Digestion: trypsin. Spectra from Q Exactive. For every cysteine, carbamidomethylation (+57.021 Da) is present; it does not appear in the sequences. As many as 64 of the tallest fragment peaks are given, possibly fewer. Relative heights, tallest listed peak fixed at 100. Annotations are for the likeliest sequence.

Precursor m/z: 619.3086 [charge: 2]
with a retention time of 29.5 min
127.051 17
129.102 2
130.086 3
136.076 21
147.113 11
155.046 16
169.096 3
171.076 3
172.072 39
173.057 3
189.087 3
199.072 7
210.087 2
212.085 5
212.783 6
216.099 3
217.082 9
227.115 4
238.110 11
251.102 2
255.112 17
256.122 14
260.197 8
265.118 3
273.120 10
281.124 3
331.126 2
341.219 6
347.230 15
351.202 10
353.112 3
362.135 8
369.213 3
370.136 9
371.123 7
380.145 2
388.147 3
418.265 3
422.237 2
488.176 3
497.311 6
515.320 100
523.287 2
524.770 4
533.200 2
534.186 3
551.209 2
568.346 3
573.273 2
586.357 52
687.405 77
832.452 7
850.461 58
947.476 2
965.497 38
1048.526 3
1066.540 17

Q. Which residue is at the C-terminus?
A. That is lysine (K).

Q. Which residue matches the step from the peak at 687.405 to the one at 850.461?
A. Gap of 163.056 observed, consistent with residue mass 163.063 for tyrosine (Y).

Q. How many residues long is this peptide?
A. A total of 12 residues.

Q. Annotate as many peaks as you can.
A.
m/z 129.102: y1-H2O
m/z 130.086: y1-NH3
m/z 136.076: imm(Y)
m/z 147.113: y1
m/z 155.046: b2-NH3
m/z 169.096: internal AP
m/z 172.072: b2
m/z 189.087: internal TD-CO
m/z 199.072: internal TD-H2O
m/z 216.099: internal NT
m/z 217.082: internal TD
m/z 255.112: b3-H2O
m/z 260.197: y2
m/z 265.118: internal YT
m/z 273.120: b3
m/z 331.126: internal NTD
m/z 347.230: y3
m/z 362.135: internal TDY-H2O
m/z 369.213: internal PASI
m/z 370.136: b4-H2O
m/z 371.123: b4-NH3
m/z 380.145: internal TDY
m/z 388.147: b4
m/z 418.265: y4
m/z 497.311: y5-H2O
m/z 515.320: y5
m/z 524.770: y10-H2O++
m/z 533.200: b5-H2O
m/z 534.186: b5-NH3
m/z 551.209: b5
m/z 568.346: y6-H2O
m/z 586.357: y6
m/z 687.405: y7
m/z 832.452: y8-H2O
m/z 850.461: y8
m/z 947.476: y9-H2O
m/z 965.497: y9
m/z 1048.526: y10-H2O
m/z 1066.540: y10

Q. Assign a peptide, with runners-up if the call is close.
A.
1. GNTDYTAPASIK (99%)

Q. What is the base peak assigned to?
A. The peak at m/z 515.320 is the ion y5, which here means the last 5 residues (PASIK), charge 1+.

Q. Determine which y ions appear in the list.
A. y1, y2, y3, y4, y5, y6, y7, y8, y9 and y10.

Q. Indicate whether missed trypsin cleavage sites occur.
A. None were missed.